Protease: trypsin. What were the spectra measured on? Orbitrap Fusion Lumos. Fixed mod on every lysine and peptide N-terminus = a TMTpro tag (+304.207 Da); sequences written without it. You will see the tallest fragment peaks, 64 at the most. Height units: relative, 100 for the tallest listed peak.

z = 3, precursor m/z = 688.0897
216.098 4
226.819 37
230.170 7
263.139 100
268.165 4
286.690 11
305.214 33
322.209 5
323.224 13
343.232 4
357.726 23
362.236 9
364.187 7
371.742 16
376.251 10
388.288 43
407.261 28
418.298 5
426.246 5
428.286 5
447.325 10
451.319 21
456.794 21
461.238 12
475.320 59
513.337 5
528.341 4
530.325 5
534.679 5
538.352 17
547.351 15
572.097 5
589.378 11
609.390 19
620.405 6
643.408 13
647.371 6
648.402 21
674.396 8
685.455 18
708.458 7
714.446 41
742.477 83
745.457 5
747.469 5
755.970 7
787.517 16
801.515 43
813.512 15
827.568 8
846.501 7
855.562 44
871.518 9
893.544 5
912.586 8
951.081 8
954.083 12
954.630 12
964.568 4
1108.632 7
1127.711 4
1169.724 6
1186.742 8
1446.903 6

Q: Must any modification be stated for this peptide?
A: No, nothing to report.

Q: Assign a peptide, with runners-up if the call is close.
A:
#1 GLPLGLVTNKPTPF [firm, 99%]

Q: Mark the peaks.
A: y2 (263.139), y3 (364.187), y4 (461.238), y5 (893.544), y7 (1108.632), b1 (362.236), b2 (475.320), b4 (685.455), b5 (742.477), b6 (855.562), b7 (954.630), b9 (1169.724), b10^2 (801.515), a2 (447.325), a6 (827.568), TN internal (216.098), PLG internal (268.165), NK internal (547.351), TNK internal (648.402), TNKP internal (745.457), VTNK internal (747.469), cleaved tag (305.214)

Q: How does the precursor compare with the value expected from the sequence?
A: By calculation the m/z is 688.0901, which means an error of -0.5 ppm.

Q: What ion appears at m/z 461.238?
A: The ion y4 accounts for m/z 461.238: the last 4 residues (PTPF), charge 1+.